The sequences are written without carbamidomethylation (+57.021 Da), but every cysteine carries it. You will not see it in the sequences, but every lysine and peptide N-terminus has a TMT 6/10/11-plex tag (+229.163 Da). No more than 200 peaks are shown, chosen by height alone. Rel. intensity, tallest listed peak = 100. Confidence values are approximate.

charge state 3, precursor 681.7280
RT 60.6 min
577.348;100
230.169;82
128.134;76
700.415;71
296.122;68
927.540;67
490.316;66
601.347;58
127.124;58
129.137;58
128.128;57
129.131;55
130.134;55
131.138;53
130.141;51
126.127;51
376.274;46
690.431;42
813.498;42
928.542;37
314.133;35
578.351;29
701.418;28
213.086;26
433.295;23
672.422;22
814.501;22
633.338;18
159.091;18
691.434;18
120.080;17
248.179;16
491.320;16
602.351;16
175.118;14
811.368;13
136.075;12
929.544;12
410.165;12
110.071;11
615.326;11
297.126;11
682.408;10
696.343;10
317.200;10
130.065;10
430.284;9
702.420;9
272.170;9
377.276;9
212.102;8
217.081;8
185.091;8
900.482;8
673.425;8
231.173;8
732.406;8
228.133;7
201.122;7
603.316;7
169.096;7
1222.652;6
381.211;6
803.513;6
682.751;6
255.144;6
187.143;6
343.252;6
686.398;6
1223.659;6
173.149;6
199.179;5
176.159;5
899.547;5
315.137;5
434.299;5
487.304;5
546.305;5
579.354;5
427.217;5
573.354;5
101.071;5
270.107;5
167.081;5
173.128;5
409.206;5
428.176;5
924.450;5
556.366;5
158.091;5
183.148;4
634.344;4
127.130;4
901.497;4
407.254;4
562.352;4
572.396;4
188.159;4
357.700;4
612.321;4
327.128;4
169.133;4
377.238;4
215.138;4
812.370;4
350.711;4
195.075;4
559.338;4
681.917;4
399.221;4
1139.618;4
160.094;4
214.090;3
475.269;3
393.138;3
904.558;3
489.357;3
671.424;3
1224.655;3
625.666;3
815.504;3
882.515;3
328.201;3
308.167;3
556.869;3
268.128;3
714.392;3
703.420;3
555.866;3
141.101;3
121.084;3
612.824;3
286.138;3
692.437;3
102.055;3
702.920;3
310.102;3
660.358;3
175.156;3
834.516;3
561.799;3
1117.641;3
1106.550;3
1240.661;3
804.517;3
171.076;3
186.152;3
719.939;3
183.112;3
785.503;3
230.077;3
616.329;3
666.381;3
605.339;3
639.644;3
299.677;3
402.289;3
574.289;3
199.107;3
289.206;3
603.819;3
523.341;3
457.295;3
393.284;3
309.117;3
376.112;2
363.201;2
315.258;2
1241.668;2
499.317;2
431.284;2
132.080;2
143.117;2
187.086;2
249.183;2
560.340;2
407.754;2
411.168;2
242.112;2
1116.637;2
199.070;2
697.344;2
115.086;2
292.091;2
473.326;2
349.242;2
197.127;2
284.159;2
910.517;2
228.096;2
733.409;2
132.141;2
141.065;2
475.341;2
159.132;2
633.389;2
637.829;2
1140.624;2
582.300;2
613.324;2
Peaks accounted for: 376.274 (y1 +K), 433.295 (y2 +G), 490.316 (y3 +G), 577.348 (y4 +S), 690.431 (y5 +I), 803.513 (y6 +I), 904.558 (y7 +T), 1116.637 (y9 +PD), 317.200 (b1 +S), 430.284 (b2 +L), 487.304 (b3 +G), 601.347 (b4 +N), 700.415 (b5 +V), 813.498 (b6 +I), 927.540 (b7 +N), 1139.618 (b9 +PD), 1240.661 (b10 +T), 559.338 (y4-H2O), 672.422 (y5-H2O), 785.503 (y6-H2O), 910.517 (b7-NH3), 1222.652 (b10-H2O), 289.206 (a1), 402.289 (a2), 573.354 (a4), 899.547 (a7), 173.128 (internal IS-CO), 183.112 (internal IS-H2O), 185.091 (internal PD-CO), 187.143 (internal TI-CO), 197.127 (internal TI-H2O), 199.070 (internal DT-H2O), 201.122 (internal IS), 212.102 (internal NP), 213.086 (internal PD), 215.138 (internal TI), 217.081 (internal DT), 228.133 (internal IN), 296.122 (internal PDT-H2O), 314.133 (internal PDT), 327.128 (internal NPD), 427.217 (internal PDTI), 428.176 (internal NPDT), 230.169 (whole tag), 126.127 (reporter), 127.124 (reporter), 127.130 (reporter), 128.128 (reporter), 128.134 (reporter), 129.131 (reporter), 129.137 (reporter), 130.134 (reporter), 130.141 (reporter), 131.138 (reporter), 132.141 (reporter 13C), 214.090 (internal PD 13C), 231.173 (whole tag 13C), 297.126 (internal PDT-H2O 13C), 315.137 (internal PDT 13C), 377.276 (y1 13C), 431.284 (b2 13C), 434.299 (y2 13C), 491.320 (y3 13C), 560.340 (y4-H2O 13C), 578.351 (y4 13C), 579.354 (y4 13C2), 602.351 (b4 13C), 673.425 (y5-H2O 13C), 691.434 (y5 13C), 692.437 (y5 13C2), 701.418 (b5 13C), 702.420 (b5 13C2), 703.420 (b5 13C3), 804.517 (y6 13C), 814.501 (b6 13C), 815.504 (b6 13C2), 928.542 (b7 13C), 929.544 (b7 13C2), 1117.641 (y9 13C), 1140.624 (b9 13C), 1223.659 (b10-H2O 13C), 1224.655 (b10-H2O 13C2), 1241.668 (b10 13C)
Putative IDs:
1. SLGNVINPDTIISGGK: confident
PTMs: only the fixed ones
Formula: C84[13C]8H157N21[15N]2O28
Precursor error: -7.6 ppm
Intensity explained: 76%
Bonds covered: 14 of 15
From protein: Isoleucine--tRNA ligase, mitochondrial (Iars2, Q8BIJ6)
Residues: 668-683
Species: Mus musculus
Observed mass: 2042.162 Da
Residues the ladder does not order: P8-D9

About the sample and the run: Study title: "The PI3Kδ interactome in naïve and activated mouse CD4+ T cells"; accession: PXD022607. The sample analysed here came from Mus musculus. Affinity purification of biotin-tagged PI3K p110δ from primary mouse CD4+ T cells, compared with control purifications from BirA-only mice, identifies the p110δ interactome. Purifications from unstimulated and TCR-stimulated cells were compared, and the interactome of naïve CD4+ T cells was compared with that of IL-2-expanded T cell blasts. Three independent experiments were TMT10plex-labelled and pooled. Recorded for this sample: material: CD4+ T cell blasts; extract: streptavidin affinity purification; mixed: p110δ-AviTag vs control pull-down, unstimulated vs TCR-stimulated. Protease used: trypsin. Peptides were fragmented with HCD and the spectra were recorded on Q Exactive Plus.